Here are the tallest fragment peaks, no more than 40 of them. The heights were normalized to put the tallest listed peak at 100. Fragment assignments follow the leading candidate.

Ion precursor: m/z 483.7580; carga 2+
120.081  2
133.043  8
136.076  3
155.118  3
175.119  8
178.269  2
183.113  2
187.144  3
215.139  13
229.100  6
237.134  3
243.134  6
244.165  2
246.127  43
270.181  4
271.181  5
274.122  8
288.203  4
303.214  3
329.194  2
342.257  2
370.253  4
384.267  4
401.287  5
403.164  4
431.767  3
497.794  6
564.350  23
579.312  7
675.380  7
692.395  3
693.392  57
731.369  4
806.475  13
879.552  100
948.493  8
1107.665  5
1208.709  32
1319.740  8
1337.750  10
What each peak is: {"y1": 175.119, "y2": 288.203, "y3": 401.287, "y4": 564.350, "y5": 693.392, "y6": 806.475, "b2": 274.122, "b3": 403.164, "y5-H2O": 675.380, "a1": 133.043, "a2": 246.127, "int(LE-CO)": 215.139, "int(LE)": 243.134, "imm(Y)": 136.076}
Possible peptides: {"C(cam)LEYLLR": "99%"}
Monoisotopic mass: 965.5004 Da | Error: +1.0 ppm | Backbone bonds with an ion: 6 of 6 | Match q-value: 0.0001 | Protein match: Serine/threonine-protein phosphatase 6 regulatory ankyrin repeat subunit A (Ankrd28, Q505D1) | Protein's organism: Mus musculus | Measured neutral mass: 965.501 Da

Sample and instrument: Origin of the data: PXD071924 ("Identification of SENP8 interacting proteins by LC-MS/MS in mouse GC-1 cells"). This one is from Mus musculus. The study asks which proteins interact with the deneddylase SENP8 in the mouse spermatogonial cell line GC-1. Flag-tagged SENP8 was overexpressed and pulled down with anti-Flag beads, and the pull-down was compared with a negative control pull-down by label-free LC-MS/MS. Conditions of this sample: strain: GC-1 spermatogonial cell line; material: cell lysate; genotype: Flag-SENP8 overexpression; extract: anti-Flag immunoprecipitation, in-gel digest. Digested with trypsin. Instrument = Orbitrap Fusion Lumos. Fragment peaks have been charge-reduced to 1+ wherever their charge could be determined.